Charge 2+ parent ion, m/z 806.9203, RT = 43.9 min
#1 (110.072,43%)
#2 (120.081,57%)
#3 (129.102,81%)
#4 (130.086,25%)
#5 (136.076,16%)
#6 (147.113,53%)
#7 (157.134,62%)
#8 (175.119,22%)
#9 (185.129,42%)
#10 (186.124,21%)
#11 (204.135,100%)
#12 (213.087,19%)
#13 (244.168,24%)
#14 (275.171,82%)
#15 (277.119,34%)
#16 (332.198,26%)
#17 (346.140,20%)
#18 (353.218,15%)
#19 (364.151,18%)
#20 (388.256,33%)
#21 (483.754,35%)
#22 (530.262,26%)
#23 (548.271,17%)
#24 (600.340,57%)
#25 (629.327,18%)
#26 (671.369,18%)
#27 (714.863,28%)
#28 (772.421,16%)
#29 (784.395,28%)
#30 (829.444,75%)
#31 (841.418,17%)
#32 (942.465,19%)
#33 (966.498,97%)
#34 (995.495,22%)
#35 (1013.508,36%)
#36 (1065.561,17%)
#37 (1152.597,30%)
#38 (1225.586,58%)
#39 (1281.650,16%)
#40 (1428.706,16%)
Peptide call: AIFESVHGTAPDIAGK, confident
Modifications: none; Molecular formula: C72H113N19O23; Error: +0.2 ppm; Explained intensity: 95%; Protein match: Isocitrate dehydrogenase [NAD] subunit alpha, mitochondrial (IDH3A, P50213); Location: 284-299; Organism: Homo sapiens; Order not shown by the fragments: A1-I2, P11-D12
Identified fragments: 110.072 (H immonium), 120.081 (F immonium), 129.102 (y1-H2O), 130.086 (y1-NH3), 147.113 (y1), 157.134 (a2), 185.129 (b2), 186.124 (y2-H2O), 204.135 (y2), 213.087 (internal-PD), 275.171 (y3), 277.119 (internal-FE), 332.198 (b3), 346.140 (internal-FES-H2O), 364.151 (internal-FES), 388.256 (y4), 483.754 (y10²⁺), 530.262 (b5-H2O), 548.271 (b5), 600.340 (y6), 629.327 (b6-H2O), 671.369 (y7), 714.863 (y14²⁺), 772.421 (y8), 784.395 (b7), 829.444 (y9), 841.418 (b8), 942.465 (b9), 966.498 (y10), 995.495 (b10-H2O), 1013.508 (b10), 1065.561 (y11), 1152.597 (y12), 1225.586 (b12), 1281.650 (y13), 1428.706 (y14)

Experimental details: The sample comes from Homo sapiens. Experimental condition: material: liver tissue; method: LC-MS/MS, Q Exactive HF. These are HCD spectra.